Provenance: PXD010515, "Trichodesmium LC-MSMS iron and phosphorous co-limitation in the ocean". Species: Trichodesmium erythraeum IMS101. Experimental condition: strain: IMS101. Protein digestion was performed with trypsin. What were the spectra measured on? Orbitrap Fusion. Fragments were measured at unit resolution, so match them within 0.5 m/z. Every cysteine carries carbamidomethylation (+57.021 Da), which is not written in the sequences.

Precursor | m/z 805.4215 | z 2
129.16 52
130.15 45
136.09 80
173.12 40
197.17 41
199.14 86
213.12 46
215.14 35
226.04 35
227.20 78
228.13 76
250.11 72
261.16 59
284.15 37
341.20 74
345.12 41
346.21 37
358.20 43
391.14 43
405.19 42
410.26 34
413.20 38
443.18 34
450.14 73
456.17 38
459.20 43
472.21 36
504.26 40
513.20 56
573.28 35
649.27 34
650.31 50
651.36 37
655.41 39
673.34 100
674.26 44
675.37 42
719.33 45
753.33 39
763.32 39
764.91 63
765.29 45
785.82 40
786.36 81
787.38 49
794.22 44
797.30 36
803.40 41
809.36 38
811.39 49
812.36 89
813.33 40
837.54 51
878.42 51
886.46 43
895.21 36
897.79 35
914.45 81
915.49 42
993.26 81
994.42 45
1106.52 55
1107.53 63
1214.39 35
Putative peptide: LLNYLDDLSISTDK, probability 0.99
Error: +2.3 ppm
Share of listed intensity explained: 20%
Bonds covered: 7 of 13
Precursor neutral mass: 1608.828 Da
Interpreted peaks: imm(Y) = 136.09 | a2 = 199.14 | b2 = 227.20 | b3 = 341.20 | y4 = 450.14 | b4 = 504.26 | y6 = 650.31 | y7 = 763.32 | y8 = 878.42 | y10 = 1106.52